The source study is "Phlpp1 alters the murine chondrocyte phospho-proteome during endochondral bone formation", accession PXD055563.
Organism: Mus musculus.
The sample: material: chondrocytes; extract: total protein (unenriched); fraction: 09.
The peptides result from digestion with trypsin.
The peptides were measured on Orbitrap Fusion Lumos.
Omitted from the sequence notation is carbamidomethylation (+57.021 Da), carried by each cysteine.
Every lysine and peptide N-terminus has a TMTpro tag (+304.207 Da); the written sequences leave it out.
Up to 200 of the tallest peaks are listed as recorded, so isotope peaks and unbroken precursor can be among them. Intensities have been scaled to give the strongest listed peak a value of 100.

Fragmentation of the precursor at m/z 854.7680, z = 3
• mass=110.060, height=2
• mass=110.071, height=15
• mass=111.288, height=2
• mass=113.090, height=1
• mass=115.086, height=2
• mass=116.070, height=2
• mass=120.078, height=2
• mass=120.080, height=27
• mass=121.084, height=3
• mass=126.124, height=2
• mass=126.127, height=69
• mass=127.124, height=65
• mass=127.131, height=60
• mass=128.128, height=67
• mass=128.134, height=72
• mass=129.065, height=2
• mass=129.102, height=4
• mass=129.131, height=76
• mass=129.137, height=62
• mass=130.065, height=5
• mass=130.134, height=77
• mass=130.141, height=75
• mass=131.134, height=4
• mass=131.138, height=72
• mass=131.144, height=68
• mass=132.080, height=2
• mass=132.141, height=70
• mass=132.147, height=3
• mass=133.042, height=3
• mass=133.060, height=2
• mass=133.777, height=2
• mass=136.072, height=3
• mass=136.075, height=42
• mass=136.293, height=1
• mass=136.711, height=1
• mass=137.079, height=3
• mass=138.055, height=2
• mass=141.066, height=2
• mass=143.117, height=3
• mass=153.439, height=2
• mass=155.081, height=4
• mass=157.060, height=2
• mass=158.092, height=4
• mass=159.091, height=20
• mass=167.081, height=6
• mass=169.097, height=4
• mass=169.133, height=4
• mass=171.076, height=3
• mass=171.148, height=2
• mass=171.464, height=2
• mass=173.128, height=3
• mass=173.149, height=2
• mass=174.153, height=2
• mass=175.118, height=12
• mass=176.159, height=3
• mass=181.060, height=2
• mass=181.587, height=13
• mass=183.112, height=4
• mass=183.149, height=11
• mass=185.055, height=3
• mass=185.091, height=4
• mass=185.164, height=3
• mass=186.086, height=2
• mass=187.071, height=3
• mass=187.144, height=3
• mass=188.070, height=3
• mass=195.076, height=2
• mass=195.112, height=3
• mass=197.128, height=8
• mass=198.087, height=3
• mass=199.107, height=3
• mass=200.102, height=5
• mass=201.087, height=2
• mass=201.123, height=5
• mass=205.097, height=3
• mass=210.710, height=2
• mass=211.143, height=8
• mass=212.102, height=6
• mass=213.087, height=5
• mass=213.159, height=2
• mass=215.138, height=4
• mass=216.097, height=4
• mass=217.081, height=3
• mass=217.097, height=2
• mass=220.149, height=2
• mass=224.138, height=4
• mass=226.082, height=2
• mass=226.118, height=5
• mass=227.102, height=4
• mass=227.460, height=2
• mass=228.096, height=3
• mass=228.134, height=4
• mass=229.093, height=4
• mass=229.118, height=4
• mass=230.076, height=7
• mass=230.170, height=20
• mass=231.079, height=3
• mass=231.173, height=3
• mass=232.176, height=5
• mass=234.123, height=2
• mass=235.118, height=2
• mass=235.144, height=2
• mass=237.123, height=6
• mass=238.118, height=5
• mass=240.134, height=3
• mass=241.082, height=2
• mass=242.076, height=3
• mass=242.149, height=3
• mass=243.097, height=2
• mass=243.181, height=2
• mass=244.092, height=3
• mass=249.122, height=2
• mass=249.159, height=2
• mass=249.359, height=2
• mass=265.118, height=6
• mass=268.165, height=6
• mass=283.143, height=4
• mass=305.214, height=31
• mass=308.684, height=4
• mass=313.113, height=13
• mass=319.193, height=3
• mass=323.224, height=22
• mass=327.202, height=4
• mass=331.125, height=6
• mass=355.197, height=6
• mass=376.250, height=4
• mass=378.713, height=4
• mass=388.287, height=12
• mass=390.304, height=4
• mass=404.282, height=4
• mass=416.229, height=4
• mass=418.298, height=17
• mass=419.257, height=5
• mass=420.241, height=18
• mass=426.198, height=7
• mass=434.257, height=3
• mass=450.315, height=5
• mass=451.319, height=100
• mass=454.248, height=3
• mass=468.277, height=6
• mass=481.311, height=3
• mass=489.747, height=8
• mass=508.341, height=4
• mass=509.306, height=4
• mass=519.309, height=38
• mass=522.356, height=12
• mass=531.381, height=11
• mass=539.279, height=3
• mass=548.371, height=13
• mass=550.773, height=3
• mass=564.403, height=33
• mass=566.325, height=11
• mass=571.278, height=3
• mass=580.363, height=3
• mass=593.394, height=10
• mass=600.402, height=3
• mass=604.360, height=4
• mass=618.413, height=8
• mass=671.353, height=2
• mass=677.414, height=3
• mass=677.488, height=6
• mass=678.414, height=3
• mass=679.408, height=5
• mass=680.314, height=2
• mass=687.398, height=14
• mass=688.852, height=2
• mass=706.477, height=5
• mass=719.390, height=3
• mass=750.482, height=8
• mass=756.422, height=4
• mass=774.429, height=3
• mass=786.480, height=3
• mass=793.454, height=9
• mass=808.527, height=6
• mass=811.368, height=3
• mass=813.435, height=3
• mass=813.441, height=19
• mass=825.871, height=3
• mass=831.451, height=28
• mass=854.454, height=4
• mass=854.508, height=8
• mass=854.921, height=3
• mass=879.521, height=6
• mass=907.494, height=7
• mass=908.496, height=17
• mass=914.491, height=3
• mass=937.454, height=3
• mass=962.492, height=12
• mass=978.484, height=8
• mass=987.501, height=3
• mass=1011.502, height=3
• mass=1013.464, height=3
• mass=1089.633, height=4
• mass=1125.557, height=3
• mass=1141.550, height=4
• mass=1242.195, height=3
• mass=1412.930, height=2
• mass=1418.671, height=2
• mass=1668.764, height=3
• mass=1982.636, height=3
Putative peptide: DVPASGM[+15.9949]YFMTYEWLK, 0.95
Monoisotopic mass: 2561.2832 Da | Bond coverage: 11 of 15 | Order not shown by the fragments: P3-A4, F9-Y12
Marked peaks:
451.32 → y1
130.13 → tag reporter
129.13 → tag reporter
130.14 → tag reporter
131.14 → tag reporter
128.13 → tag reporter
132.14 → tag reporter
126.13 → tag reporter
131.14 → tag reporter
128.13 → tag reporter
127.12 → tag reporter
129.14 → tag reporter
127.13 → tag reporter
136.08 → Imm-Y
519.31 → b2
564.40 → y2
305.21 → tag ion
831.45 → b6
120.08 → Imm-F
159.09 → Imm-W
813.44 → b6-H2O
420.24 → b1
687.40 → b4
978.48 → b7
750.48 → y3
355.20 → internal VPAS
268.17 → internal VPA
879.52 → y4
131.13 → tag reporter
216.10 → internal ASG
1141.55 → b8
756.42 → b5-H2O
137.08 → Imm-Y 13C
198.09 → internal ASG-H2O
774.43 → b5
121.08 → Imm-F 13C
132.15 → tag reporter
914.49 → b7-CH4SO
126.12 → tag reporter